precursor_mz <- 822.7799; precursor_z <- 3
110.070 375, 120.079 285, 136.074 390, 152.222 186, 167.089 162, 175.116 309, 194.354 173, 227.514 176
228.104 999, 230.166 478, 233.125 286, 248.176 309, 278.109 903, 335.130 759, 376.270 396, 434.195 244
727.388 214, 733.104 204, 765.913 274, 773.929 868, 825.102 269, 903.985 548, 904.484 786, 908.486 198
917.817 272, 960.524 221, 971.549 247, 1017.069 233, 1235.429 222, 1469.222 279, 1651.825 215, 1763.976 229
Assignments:
  376.27 y1 +K[TMT6plex]
  773.93 y11²⁺
  903.99 y13²⁺ +PY
  960.52 y14²⁺ +I
  1017.07 y15²⁺ +I
  278.11 b2 +NY
  335.13 b3 +G
  434.20 b4 +V
  136.07 immonium Y
  230.17 whole tag
  904.48 y13²⁺ M+1
Hits:
1) NYGVIIPYPPSNRYETLLK[TMT6plex] (highly likely, 90%)
Modified residues: a TMT 6/10/11-plex tag on K19; Elemental formula: C113[13C]4H181N26[15N]O31; Calculated monoisotopic mass: 2465.3521 Da; Intensity explained: 50%; Bonds covered: 7 of 18; From protein: Cytoplasmic FMR1-interacting protein 2 (Cyfip2, Q5SQX6); Residues whose order the peaks leave open: N1-Y2, P7-Y8, P9-L18

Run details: The analysed material came from Mus musculus. Experimental condition: run type: fraction series; material: striatum; mixed conditions: vehicle + L-dopa and sitagliptin + L-dopa; fraction: fraction 11. The digestion used trypsin. Data were collected with HCD fragmentation on Orbitrap Exploris 240.